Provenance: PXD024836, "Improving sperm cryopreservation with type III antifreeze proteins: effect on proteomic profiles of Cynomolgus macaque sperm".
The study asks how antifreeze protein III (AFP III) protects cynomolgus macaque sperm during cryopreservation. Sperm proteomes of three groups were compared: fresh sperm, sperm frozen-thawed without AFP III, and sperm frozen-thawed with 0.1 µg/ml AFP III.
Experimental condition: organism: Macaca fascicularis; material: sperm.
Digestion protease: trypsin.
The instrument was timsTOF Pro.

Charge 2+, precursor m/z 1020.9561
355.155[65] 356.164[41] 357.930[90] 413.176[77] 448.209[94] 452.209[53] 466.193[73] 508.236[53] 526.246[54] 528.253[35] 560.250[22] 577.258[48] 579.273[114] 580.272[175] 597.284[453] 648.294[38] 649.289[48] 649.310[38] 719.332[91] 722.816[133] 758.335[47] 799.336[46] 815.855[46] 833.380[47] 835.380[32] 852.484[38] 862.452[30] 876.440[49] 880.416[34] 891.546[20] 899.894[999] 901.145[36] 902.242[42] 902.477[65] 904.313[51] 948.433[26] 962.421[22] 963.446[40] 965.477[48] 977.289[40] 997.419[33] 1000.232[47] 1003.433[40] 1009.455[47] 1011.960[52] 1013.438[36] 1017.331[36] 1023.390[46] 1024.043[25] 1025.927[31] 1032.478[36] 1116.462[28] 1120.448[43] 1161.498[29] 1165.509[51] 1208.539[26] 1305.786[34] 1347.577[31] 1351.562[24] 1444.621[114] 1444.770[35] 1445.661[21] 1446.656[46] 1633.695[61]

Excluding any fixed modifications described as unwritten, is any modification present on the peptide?
No, there is none to report.

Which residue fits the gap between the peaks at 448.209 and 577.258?
The spacing of 129.049 matches glutamate (E), whose residue mass is 129.043.

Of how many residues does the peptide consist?
Residue count: 18.

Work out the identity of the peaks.
y3 = 448.209, y4 = 577.258, y5 = 648.294, y6 = 719.332, y7 = 833.380, y9 = 1032.478, y10 = 1161.498, y11 = 1347.577, y12 = 1444.621, y12^2+ = 722.816, y13^2+ = 758.335, y14^2+ = 815.855, y16^2+ = 899.894, b5 = 526.246, b6 = 597.284, b8 = 880.416, b9 = 1009.455, b11 = 1208.539, b5-H2O = 508.236, b6-H2O = 579.273, b14-H2O = 1446.656, p-H2O^2+ = 1011.960, int(PWE) = 413.176, int(PADAP) = 452.209

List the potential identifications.
EIPADAPWEAQNAAEWDK
Match confidence: very strong, 99%

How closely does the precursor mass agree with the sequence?
The expected m/z is 1020.9685, making the error -12.2 ppm.

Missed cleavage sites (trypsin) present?
There are none.